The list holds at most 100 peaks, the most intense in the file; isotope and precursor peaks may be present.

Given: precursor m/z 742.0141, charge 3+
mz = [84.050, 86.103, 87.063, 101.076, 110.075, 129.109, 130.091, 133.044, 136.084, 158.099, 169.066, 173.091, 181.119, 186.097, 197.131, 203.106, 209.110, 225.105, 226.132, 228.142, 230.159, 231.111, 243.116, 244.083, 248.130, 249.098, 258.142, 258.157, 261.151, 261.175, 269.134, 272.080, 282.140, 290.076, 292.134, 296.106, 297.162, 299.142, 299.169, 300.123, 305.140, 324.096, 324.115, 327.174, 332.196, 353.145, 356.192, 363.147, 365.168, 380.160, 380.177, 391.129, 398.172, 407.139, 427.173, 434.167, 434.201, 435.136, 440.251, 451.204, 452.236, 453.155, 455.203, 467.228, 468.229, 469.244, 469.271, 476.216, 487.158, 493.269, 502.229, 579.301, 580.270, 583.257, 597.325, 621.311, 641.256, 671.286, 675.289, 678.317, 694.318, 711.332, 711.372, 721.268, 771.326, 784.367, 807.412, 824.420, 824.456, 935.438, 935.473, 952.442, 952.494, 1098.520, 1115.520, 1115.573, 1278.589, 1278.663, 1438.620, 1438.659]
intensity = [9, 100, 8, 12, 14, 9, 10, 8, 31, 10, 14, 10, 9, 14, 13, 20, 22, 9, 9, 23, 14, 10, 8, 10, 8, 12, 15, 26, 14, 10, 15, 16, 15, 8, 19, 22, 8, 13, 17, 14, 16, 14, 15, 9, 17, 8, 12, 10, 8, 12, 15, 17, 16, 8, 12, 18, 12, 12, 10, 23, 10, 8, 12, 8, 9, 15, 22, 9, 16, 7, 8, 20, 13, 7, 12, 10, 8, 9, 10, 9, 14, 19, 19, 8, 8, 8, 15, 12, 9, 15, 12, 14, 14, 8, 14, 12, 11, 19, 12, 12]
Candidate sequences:
1) SGIINATEC[Carbamidomethyl]YYQINQHANK, probability 99%
Mods: carbamidomethylation on C9
Calculated mass: 2223.0379 Da
Share of listed intensity explained: 27%
Backbone bonds with an ion: 12 of 18
Measured neutral mass: 2223.020 Da
Peak assignments:
- y2, 261.151
- y3, 332.196
- y4, 469.244
- y5, 597.325
- y5 2+, 299.169
- y6, 711.372
- y6 2+, 356.192
- y7, 824.420
- y8, 952.494
- y9, 1115.573
- y10, 1278.589
- y11, 1438.659
- y12 2+, 784.367
- b3, 258.142
- y1-NH3, 130.091
- y4-NH3, 452.236
- y5-NH3, 580.270
- y6-NH3, 694.318
- y7-NH3, 807.412
- y8-NH3, 935.473
- y9-NH3, 1098.520
- y11-NH3 2+, 711.332
- b5-NH3, 468.229
- a3, 230.159
- internal TEC[Carbamidomethyl], 391.129
- internal NQHA, 451.204
- immonium H, 110.075
- immonium C(cam), 133.044

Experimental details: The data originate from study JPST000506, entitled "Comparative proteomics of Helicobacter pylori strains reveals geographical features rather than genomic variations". The peptides result from digestion with trypsin.